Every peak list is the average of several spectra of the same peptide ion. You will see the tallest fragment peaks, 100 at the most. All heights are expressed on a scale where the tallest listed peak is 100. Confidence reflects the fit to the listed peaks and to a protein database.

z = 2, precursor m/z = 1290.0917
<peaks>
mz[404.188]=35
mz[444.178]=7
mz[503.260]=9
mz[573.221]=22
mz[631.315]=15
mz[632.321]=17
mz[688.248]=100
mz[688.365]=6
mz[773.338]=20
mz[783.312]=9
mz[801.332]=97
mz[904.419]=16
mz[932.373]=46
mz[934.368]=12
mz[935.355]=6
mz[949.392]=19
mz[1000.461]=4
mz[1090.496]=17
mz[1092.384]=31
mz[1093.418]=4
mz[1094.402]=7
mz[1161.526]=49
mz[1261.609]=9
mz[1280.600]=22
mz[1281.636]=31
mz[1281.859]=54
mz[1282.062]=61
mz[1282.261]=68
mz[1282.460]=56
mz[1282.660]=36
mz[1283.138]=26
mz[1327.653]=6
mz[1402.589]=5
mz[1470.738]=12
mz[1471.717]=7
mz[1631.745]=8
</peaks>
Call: QFGQEDIMC[Carbamidomethyl]PLVADAC[Carbamidomethyl]IQVC[Carbamidomethyl]PK
Conf.: good, 90%
Calculated monoisotopic mass: 2578.1688 Da
Intensity explained: 50%
Ion assignments:
404.188 y3+
444.178 b4-NH3+
503.260 y4+
573.221 b5-NH3+
631.315 y5+
688.248 b6-NH3+
801.332 b7-NH3+
904.419 y7+
932.373 b8-NH3+
949.392 b8+
1090.496 y9+
1092.384 b9-NH3+
1161.526 y10+
1470.738 y13+

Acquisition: This sample is of Zea mays origin. Fragmentation by CID.